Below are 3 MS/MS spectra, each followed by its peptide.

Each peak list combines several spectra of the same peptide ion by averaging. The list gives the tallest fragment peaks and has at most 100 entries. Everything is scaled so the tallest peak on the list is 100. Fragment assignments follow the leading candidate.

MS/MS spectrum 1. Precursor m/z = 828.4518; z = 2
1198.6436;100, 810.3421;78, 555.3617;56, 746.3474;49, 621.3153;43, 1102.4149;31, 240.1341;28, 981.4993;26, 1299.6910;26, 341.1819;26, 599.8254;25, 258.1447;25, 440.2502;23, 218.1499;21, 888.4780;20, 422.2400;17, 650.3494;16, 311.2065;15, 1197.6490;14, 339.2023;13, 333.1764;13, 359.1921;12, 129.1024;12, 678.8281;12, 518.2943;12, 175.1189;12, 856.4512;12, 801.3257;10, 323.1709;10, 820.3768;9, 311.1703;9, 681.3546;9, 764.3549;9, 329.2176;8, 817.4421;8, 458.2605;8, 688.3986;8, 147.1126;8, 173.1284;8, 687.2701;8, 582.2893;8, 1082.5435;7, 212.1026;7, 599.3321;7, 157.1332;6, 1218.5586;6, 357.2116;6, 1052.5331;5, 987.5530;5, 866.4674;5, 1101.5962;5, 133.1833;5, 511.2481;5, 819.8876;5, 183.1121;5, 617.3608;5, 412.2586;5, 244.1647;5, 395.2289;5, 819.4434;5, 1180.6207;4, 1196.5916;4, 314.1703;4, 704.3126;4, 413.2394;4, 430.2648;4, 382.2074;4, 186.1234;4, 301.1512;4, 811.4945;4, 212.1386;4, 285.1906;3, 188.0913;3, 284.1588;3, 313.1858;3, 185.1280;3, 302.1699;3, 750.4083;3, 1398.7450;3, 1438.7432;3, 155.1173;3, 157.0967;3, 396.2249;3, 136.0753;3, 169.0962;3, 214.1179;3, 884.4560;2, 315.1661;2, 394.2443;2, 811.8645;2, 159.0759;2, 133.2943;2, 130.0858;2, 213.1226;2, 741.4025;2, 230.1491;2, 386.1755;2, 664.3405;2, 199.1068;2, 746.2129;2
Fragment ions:
mz,ion
129.1024,a2
130.0858,y1-NH3
147.1126,y1
157.0967,b2
218.1499,y2
230.1491,a3
240.1341,b3-H2O
258.1447,b3
284.1588,internal-TVT-H2O
302.1699,internal-TVT
311.1703,internal-PNV
315.1661,y3-NH3
329.2176,a4
339.2023,b4-H2O
357.2116,b4
359.1921,internal-GTVT
382.2074,internal-PNVA
430.2648,a5
440.2502,b5-H2O
458.2605,b5
511.2481,internal-PNVAE
518.2943,y4
582.2893,internal-PNVAEA
599.8254,y11++
617.3608,y5
650.3494,y12++
688.3986,y6
741.4025,y14-H2O++
750.4083,y14++
817.4421,y7
819.4434,prec-H2O++
888.4780,y8
987.5530,y9
1101.5962,y10
1198.6436,y11
1299.6910,y12
1438.7432,b14
Suggested sequence: VGTVTPNVAEAVK[+58.0055]NAK
Certainty: 0.99
PTMs: carboxymethylation on K13
Backbone bonds with an ion: 13 of 15

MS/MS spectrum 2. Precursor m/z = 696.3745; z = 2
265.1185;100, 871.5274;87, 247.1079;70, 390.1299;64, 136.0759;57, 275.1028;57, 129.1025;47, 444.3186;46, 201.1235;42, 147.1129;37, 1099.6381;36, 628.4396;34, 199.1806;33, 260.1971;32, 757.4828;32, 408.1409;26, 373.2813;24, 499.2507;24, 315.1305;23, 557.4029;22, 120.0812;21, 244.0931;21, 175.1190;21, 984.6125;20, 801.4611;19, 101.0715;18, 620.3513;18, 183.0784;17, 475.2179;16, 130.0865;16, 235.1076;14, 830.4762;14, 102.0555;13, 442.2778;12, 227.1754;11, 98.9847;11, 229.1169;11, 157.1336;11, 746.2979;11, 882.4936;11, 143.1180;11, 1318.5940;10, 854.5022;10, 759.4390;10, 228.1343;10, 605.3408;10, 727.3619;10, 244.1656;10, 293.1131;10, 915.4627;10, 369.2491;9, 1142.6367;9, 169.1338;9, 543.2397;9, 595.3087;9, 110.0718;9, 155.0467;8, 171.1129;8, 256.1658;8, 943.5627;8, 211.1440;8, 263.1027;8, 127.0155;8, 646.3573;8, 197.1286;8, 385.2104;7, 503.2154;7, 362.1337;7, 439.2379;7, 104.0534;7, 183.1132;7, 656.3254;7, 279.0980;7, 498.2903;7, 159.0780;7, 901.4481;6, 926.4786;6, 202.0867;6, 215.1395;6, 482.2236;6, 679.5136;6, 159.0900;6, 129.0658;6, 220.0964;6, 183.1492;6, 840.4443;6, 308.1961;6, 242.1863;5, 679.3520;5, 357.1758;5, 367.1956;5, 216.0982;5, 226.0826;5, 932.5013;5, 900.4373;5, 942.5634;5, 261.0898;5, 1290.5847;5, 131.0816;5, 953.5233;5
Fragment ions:
mz,ion
102.0555,a1
129.1025,y1-H2O
130.0865,y1-NH3
136.0759,Y immonium
147.1129,y1
199.1806,internal-LL-CO
201.1235,internal-DI-CO
216.0982,internal-NE-CO
226.0826,internal-NE-H2O
227.1754,internal-LL
228.1343,internal-IN
229.1169,internal-DI
242.1863,y2-H2O
244.0931,internal-NE
256.1658,internal-AIA
260.1971,y2
265.1185,a2
275.1028,b2-H2O
279.0980,internal-YD
293.1131,b2
315.1305,internal-NEA
357.1758,internal-INE
369.2491,internal-AIAL
373.2813,y3
385.2104,internal-EAIA
390.1299,b3-H2O
408.1409,b3
444.3186,y4
503.2154,b4-H2O
557.4029,y5
628.4396,y6
746.2979,b6-H2O
757.4828,y7
854.5022,y8-NH3
871.5274,y8
984.6125,y9
1099.6381,y10
Suggested sequence: Q[+0.9840]YDINEAIALLK
Certainty: 0.99
PTMs: deamidation on Q1
Backbone bonds with an ion: 10 of 11

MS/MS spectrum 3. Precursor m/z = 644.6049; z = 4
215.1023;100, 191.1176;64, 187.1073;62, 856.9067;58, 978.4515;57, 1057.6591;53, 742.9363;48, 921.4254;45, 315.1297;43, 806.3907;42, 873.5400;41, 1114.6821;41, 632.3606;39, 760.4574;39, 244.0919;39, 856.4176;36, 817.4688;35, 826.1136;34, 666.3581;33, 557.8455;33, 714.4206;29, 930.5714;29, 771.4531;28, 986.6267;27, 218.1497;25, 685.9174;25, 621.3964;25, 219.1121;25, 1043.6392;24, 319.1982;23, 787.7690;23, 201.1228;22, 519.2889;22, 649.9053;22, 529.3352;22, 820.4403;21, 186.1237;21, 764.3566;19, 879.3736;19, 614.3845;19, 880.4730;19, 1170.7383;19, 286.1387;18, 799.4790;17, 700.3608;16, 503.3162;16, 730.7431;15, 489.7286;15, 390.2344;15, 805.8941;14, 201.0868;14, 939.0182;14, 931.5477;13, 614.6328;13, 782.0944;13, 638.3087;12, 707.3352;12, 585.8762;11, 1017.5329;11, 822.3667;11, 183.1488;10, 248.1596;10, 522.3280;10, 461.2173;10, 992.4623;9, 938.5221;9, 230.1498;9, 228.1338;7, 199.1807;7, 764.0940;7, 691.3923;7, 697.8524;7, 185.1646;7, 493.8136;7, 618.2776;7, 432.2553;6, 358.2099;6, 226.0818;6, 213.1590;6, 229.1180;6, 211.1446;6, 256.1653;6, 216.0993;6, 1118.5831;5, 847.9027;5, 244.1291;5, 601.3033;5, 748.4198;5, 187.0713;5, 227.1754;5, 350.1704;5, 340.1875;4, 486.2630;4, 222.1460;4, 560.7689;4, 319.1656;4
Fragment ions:
mz,ion
187.0713,internal-DA
187.1073,a2
199.1807,internal-LL-CO
201.0868,internal-EA
201.1228,y2-NH3
215.1023,b2
216.0993,internal-NE-CO
218.1497,y2
226.0818,internal-NE-H2O
227.1754,internal-LL
228.1338,internal-IN
229.1180,internal-DI
244.0919,internal-NE
244.1291,internal-ATA
256.1653,internal-AIA
286.1387,b3
315.1297,internal-NEA
319.1982,y3
358.2099,internal-ATK[+57.0215]
390.2344,y4
486.2630,internal-ATK[+57.0215]Q
489.7286,b8++
493.8136,y9++
503.3162,y5
529.3352,y10++
585.8762,y11++
621.3964,y12++
632.3606,y6
685.9174,y13++
700.3608,b6
742.9363,y14++
760.4574,y7
764.0940,y20+++
787.7690,y21+++
799.4790,y15++
826.1136,y22+++
873.5400,y8
938.5221,y17++
939.0182,y17++ iso1
978.4515,b8
986.6267,y9
1057.6591,y10
1170.7383,y11
Suggested sequence: VDATK[+57.0215]QYDINEAIALLKELATAK
Certainty: 0.90
Alternatives: VDATKQYD[+57.0215]INEAIALLKELATAK [0.05]
PTMs: carbamidomethylation on K5
Backbone bonds with an ion: 18 of 22

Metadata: This sample is of Escherichia coli origin. Which fragmentation method? HCD.